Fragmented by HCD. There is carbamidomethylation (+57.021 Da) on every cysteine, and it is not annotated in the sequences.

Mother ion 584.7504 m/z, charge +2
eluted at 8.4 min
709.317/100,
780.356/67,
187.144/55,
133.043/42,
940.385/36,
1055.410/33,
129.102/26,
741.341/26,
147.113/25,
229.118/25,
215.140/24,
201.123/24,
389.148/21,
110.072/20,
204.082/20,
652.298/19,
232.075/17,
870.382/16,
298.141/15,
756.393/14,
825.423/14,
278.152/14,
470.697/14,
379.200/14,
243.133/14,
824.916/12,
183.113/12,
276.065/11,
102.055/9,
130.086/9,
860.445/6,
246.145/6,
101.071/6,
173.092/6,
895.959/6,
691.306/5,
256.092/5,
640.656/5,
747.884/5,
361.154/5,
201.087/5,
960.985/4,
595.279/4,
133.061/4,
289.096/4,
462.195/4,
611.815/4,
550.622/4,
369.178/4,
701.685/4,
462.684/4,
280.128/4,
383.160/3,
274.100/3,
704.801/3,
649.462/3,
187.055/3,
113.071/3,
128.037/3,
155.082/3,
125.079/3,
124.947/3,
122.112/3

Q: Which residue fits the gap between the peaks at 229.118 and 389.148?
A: Peak-to-peak difference 160.030; matches cysteine (C) with carbamidomethylation, residue mass 160.031.

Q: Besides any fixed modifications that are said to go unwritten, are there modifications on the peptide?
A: No reportable modification.

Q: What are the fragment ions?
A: 709.317 y7; 780.356 y8; 133.043 imm C(cam); 940.385 y9; 1055.410 y10; 129.102 y1-H2O; 147.113 y1; 229.118 b2; 201.123 a2; 389.148 b3; 204.082 internal CA-CO; 652.298 y6; 232.075 internal CA; 298.141 y5^2; 278.152 y2; 470.697 y9^2; 379.200 y3; 276.065 internal DC; 102.055 imm E; 130.086 y1-NH3; 691.306 y7-H2O; 361.154 a3; 595.279 y5; 289.096 internal CAG

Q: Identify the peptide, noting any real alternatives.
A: LDCAGGSETMK
Confidence: very high

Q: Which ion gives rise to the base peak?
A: The peak at m/z 709.317 is the ion y7, which here means the last 7 residues (GGSETMK), charge 1+.

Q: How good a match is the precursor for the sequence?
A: Theoretical m/z = 584.7523, thus error = -3.2 ppm.